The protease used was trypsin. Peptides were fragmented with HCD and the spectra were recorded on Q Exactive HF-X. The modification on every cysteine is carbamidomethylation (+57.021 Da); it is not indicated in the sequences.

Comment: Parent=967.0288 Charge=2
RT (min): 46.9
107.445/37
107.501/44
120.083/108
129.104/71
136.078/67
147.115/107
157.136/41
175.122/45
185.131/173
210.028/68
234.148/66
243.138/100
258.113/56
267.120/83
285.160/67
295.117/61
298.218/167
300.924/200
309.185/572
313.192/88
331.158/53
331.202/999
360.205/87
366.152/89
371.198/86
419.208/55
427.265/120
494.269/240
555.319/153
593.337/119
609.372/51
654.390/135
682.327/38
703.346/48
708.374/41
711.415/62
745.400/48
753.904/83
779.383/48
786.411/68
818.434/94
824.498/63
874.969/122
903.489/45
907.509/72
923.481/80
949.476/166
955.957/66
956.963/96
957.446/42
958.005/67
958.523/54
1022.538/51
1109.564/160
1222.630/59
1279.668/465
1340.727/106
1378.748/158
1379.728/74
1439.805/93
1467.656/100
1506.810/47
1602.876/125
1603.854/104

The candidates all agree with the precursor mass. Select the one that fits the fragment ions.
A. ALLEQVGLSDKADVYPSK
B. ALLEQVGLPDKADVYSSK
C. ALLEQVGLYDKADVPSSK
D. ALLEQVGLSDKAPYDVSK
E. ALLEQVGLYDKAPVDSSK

Which one? A, ALLEQVGLSDKADVYPSK. The b and y ion matches total 18 for A, 15 for B, 15 for C, 16 for D and 15 for E.

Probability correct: 0.99
Marked peaks: {"y(1)-H2O": 129.104, "imm. Y": 136.078, "y(1)": 147.115, "a(2)": 157.136, "b(2)": 185.131, "y(2)": 234.148, "int(LE)": 243.138, "int(EQ)": 258.113, "int(QVG)": 285.160, "b(3)": 298.218, "y(3)-H2O": 313.192, "y(3)": 331.202, "int(LEQ)": 371.198, "b(4)": 427.265, "y(4)": 494.269, "b(5)": 555.319, "y(5)": 593.337, "b(6)": 654.390, "y(6)": 708.374, "b(7)": 711.415, "y(14)-NH3²⁺": 745.400, "y(14)²⁺": 753.904, "y(15)²⁺": 818.434, "b(8)": 824.498, "y(16)²⁺": 874.969, "y(8)": 907.509, "p-NH3²⁺": 958.523, "y(9)": 1022.538, "y(10)": 1109.564, "y(12)": 1279.668, "b(13)": 1340.727, "y(13)": 1378.748, "b(14)": 1439.805, "y(14)": 1506.810, "b(15)": 1602.876}